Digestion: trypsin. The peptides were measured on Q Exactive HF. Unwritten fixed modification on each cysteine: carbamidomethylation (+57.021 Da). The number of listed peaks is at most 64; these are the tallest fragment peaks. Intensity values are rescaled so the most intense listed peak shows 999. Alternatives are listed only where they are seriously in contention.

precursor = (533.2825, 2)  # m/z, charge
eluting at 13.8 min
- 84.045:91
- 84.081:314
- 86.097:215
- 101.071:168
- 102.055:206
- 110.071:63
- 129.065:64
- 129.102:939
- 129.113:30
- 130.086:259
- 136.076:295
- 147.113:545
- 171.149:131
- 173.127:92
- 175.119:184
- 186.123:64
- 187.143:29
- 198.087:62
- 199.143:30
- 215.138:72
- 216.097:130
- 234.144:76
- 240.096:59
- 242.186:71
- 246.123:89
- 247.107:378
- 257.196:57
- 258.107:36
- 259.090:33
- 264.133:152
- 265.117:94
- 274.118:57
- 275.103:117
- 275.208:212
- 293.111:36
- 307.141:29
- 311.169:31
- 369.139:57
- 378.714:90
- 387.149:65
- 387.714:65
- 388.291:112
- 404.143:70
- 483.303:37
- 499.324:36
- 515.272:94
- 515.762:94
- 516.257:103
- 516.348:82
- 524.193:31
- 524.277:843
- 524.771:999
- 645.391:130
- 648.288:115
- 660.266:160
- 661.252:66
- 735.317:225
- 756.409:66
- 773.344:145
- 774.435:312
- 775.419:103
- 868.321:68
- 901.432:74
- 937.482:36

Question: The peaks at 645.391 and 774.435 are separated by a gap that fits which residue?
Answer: They sit 129.044 apart, and that matches glutamate (E) (residue mass 129.043).

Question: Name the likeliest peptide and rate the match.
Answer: QYEEQLKK [99%]

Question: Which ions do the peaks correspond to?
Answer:
84.05  E-H2O immonium
84.08  K-NH3 immonium
86.10  L/I immonium
101.07  a1+
102.06  E immonium
129.10  y1-H2O+
130.09  y1-NH3+
136.08  Y immonium
147.11  y1+
240.10  internal-EQ-H2O
242.19  internal-LK
257.20  y2-H2O+
258.11  internal-EQ
259.09  internal-EE
264.13  a2+
265.12  internal-YE-CO
274.12  b2-H2O+
275.10  b2-NH3+
275.21  y2+
293.11  internal-YE
369.14  internal-EEQ-H2O
378.71  y6-H2O++
387.15  internal-EEQ
388.29  y3+
404.14  b3-NH3+
499.32  y4-NH3+
516.35  y4+
524.28  precursor-H2O++
524.77  precursor-NH3++
645.39  y5+
660.27  b5-H2O+
661.25  b5-NH3+
773.34  b6-H2O+
774.44  y6+
901.43  b7-H2O+

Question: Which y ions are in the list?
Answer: y1, y2, y3, y4, y5 and y6.

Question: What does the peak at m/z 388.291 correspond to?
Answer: m/z 388.291 is assigned as y3+, that is, the last 3 residues (LKK), charge 1+.

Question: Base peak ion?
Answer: That's precursor-NH3++ at m/z 524.771, in other words the whole peptide after loss of ammonia.